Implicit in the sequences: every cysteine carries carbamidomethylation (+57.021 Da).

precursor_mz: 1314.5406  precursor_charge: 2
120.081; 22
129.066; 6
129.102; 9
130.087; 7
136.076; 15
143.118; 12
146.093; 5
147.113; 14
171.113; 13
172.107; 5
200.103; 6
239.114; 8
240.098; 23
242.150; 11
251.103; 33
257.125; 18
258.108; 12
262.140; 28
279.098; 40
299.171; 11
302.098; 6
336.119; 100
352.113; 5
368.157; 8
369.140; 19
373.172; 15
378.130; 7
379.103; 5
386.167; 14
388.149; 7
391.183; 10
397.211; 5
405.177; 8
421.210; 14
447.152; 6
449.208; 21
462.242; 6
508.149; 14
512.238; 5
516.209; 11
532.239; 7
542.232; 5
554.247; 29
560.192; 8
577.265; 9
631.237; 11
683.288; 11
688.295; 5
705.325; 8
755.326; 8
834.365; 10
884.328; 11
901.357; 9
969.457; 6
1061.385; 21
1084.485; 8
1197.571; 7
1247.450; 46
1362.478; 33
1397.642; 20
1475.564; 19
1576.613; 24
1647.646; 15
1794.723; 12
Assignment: DYGLQQEFATLDGECW[+31.9898]EYEDK, probability 90%
Modifications: dioxidation on W16
Chemical formula: C114H158N26O44S
Theoretical neutral mass: 2627.0646 Da
Bonds covered: 18 of 20
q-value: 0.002
Protein match: Glucosidase 2 subunit beta (LOC118269710, A0A2H1VSG9)
Location: 400-420
Species: Spodoptera frugiperda
Precursor neutral mass: 2627.067 Da
Peak assignments: 147.113 y(1), 262.140 y(2), 391.183 y(3), 554.247 y(4), 683.288 y(5), 901.357 y(6), 1061.385 y(7), 1247.450 y(9), 1362.478 y(10), 1475.564 y(11), 1576.613 y(12), 1647.646 y(13), 1794.723 y(14), 279.098 b(2), 336.119 b(3), 449.208 b(4), 577.265 b(5), 705.325 b(6), 834.365 b(7), 129.102 y(1)-H2O, 130.087 y(1)-NH3, 373.172 y(3)-H2O, 884.328 y(6)-NH3, 688.295 b(6)-NH3, 251.103 a(2), 421.210 a(4), 143.118 internal-GL-CO, 171.113 internal-GL, 240.098 internal-QE-H2O, 242.150 internal-LQ, 257.125 internal-QQ, 258.108 internal-QE, 299.171 internal-GLQ, 302.098 internal-DGE, 368.157 internal-QQE-H2O, 386.167 internal-QQE, 405.177 internal-QEF, 508.149 internal-ECW[+31.9898], 120.081 imm(F), 136.076 imm(Y)

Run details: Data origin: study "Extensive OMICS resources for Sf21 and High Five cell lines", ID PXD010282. The study covers Spodoptera frugiperda and Trichoplusia ni. The sample: strain: Sf21; material: cells; extract: tryptic peptides, high pH reversed-phase prefractionated; method: MaxQuant Andromeda peak list, HCD FTMS. Digest: trypsin. Peaks come from MaxQuant's processed lists, in which most multiply charged fragments are given as 1+.